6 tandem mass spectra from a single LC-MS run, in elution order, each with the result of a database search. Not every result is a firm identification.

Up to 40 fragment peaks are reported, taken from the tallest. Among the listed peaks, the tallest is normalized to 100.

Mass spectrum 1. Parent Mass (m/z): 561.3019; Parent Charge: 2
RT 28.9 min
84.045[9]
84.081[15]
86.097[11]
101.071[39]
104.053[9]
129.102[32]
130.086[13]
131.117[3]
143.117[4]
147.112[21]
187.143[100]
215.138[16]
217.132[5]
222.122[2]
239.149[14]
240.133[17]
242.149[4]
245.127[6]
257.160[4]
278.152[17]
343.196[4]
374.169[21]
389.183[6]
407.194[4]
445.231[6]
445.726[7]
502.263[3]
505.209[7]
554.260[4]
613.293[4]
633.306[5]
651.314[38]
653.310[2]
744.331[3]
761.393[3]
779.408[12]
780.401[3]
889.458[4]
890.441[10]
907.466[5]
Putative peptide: TLQKPFEMK, almost certain, 99%
Mass error: -5.2 ppm; Bond coverage: 7 of 8; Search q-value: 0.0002; Species: Nitrospira moscoviensis
Annotation: 84.045 [E-H2O immonium]; 84.081 [K-NH3 immonium]; 86.097 [L/I immonium]; 101.071 [Q immonium]; 104.053 [M immonium]; 129.102 [y1-H2O]; 130.086 [y1-NH3]; 147.112 [y1]; 187.143 [a2]; 215.138 [b2]; 217.132 [internal PF-CO]; 242.149 [internal LQ]; 245.127 [internal PF]; 257.160 [internal QK]; 278.152 [y2]; 343.196 [b3]; 374.169 [internal PFE]; 389.183 [y3-H2O]; 407.194 [y3]; 445.231 [y7-H2O(2+)]; 445.726 [y7-NH3(2+)]; 502.263 [y8-NH3(2+)]; 505.209 [internal PFEM]; 554.260 [y4]; 633.306 [y5-H2O]; 651.314 [y5]; 761.393 [y6-H2O]; 779.408 [y6]; 889.458 [y7-H2O]; 890.441 [y7-NH3]; 907.466 [y7]

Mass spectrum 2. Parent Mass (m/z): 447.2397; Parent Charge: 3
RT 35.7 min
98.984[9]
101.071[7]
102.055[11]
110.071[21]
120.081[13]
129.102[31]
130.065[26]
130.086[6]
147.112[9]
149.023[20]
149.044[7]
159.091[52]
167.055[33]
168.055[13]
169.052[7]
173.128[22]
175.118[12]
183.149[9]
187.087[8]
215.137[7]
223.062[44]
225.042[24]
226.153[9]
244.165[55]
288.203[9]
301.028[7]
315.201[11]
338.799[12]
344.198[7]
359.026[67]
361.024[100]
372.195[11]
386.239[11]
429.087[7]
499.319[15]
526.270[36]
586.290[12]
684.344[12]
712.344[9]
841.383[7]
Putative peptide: RQSPGWELAAPK, almost certain, 99%
Mass error: -5.3 ppm; Bond coverage: 8 of 11; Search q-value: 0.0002; Species: Nitrospira moscoviensis
Annotation: 101.071 [Q immonium]; 102.055 [E immonium]; 129.102 [y1-H2O]; 130.086 [y1-NH3]; 147.112 [y1]; 159.091 [W immonium]; 226.153 [y2-H2O]; 244.165 [y2]; 315.201 [y3]; 344.198 [a3]; 372.195 [b3]; 386.239 [y4]; 499.319 [y5]; 526.270 [b5]; 712.344 [b6]; 841.383 [b7]

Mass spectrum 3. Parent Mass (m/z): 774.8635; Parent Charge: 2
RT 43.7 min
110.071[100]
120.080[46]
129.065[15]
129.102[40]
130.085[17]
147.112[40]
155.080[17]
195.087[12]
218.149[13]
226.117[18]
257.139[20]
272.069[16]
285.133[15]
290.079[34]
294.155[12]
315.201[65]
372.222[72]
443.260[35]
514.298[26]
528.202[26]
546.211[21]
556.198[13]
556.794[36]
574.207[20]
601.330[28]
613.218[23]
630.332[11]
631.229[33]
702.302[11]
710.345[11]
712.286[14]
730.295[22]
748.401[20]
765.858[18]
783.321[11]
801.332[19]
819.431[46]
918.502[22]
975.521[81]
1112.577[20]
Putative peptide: EC[Carbamidomethyl]FHGVAFSAAGPAK, almost certain, 99%
Mass error: -4.3 ppm; Bond coverage: 14 of 14; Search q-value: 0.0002; Species: Nitrospira moscoviensis
Annotation: 110.071 [H immonium]; 120.080 [F immonium]; 129.065 [internal AG]; 129.102 [y1-H2O]; 130.085 [y1-NH3]; 147.112 [y1]; 155.080 [internal GP]; 195.087 [internal HG]; 218.149 [y2]; 226.117 [internal AGP]; 257.139 [internal FH-CO]; 272.069 [b2-H2O]; 285.133 [internal FH]; 290.079 [b2]; 294.155 [internal HGV]; 315.201 [y3]; 372.222 [y4]; 443.260 [y5]; 514.298 [y6]; 546.211 [a4]; 556.198 [b4-H2O]; 556.794 [y12(2+)]; 574.207 [b4]; 601.330 [y7]; 613.218 [b5-H2O]; 630.332 [y13(2+)]; 631.229 [b5]; 702.302 [a6]; 710.345 [y14(2+)]; 712.286 [b6-H2O]; 730.295 [b6]; 748.401 [y8]; 765.858 [p-H2O(2+)]; 783.321 [b7-H2O]; 801.332 [b7]; 819.431 [y9]; 918.502 [y10]; 975.521 [y11]; 1112.577 [y12]

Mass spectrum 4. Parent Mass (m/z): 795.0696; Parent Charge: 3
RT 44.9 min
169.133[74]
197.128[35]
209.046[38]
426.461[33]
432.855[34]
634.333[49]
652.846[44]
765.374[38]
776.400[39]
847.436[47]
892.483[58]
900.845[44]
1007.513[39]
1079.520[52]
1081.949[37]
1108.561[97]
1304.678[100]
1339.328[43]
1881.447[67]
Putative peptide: MTPLHTGQAAAPVTDTYDRPLK, about even, 60%
Annotation: 169.133 [internal PV-CO]; 197.128 [internal PV]; 634.333 [internal PLHTGQ]; 652.846 [y11(2+)]; 892.483 [y7]; 1007.513 [y8]; 1079.520 [b11]; 1108.561 [y9]; 1304.678 [y11]

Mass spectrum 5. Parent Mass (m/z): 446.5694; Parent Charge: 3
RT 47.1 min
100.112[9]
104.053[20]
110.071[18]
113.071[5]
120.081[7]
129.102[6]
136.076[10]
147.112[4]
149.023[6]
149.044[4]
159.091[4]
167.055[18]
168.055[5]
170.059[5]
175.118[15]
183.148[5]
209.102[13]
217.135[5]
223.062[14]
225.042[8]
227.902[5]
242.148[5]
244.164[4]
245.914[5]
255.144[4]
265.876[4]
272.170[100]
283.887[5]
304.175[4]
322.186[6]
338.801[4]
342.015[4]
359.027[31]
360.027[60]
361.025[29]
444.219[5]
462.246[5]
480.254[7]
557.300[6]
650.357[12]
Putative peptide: HAIASLGMIGDPR, almost certain, 99%
Mass error: -4.3 ppm; Bond coverage: 8 of 12; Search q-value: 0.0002; Species: Nitrospira moscoviensis
Annotation: 104.053 [M immonium]; 110.071 [H immonium]; 175.118 [y1]; 209.102 [b2]; 255.144 [y2-NH3]; 272.170 [y2]; 304.175 [b3-H2O]; 322.186 [b3]; 444.219 [y4]; 462.246 [b5-H2O]; 480.254 [b5]; 557.300 [y5]; 650.357 [b7]

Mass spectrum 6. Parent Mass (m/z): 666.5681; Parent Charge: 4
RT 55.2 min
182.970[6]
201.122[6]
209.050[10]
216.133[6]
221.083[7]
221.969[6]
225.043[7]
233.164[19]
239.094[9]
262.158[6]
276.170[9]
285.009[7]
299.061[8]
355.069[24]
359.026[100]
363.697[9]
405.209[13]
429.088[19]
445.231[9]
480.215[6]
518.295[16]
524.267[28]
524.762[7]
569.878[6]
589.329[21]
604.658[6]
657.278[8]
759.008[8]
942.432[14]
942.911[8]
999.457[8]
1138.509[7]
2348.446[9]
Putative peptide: IFKYDITGGRYEESDYHAIGSGGK, highly likely, 90%
Mass error: -8.6 ppm; Bond coverage: 7 of 23; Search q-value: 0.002; Species: Nitrospira moscoviensis
Annotation: 233.164 [a2]; 363.697 [y8(2+)]; 405.209 [y5]; 445.231 [y9(2+)]; 518.295 [y6]; 589.329 [y7]; 759.008 [y21(3+)]; 942.432 [y18(2+)]

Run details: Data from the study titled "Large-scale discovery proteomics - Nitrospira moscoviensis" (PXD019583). The sample was taken from Nitrospira moscoviensis. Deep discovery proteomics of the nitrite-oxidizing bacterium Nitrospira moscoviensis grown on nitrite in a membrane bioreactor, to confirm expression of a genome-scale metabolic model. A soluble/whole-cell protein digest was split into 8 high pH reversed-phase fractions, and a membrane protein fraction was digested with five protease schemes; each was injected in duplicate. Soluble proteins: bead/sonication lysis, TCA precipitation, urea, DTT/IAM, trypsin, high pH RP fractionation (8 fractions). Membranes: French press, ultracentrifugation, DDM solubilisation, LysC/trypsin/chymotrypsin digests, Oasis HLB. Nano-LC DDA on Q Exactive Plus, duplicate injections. Recorded for this sample: run type: fraction series; strain: M-1; genome: NZ_CP011801.1; material: cells; medium: NOB mineral salts medium with nitrite; setting: membrane bioreactor, steady state; extract: soluble protein fraction, high pH reversed-phase fractionated; fraction: high pH fraction 5. Protease for the digest: trypsin.